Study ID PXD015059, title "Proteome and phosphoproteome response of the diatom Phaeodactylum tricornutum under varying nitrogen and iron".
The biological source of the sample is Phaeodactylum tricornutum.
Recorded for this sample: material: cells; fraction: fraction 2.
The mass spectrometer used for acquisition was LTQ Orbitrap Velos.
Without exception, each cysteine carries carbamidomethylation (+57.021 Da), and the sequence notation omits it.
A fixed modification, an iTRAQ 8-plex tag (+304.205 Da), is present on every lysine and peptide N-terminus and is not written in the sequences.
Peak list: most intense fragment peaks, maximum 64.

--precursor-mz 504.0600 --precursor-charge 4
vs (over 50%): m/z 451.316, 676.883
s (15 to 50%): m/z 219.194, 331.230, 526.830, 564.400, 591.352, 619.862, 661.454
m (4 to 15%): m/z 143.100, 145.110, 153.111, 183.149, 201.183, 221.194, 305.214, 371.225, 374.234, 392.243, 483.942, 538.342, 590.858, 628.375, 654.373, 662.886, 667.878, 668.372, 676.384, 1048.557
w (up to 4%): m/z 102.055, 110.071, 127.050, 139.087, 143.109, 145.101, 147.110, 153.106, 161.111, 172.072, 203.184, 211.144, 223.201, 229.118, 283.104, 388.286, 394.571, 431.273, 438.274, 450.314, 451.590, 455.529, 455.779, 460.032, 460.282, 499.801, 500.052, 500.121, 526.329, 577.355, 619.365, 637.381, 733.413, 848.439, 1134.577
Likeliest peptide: no peptide assigned
Measured neutral mass: 2012.211 Da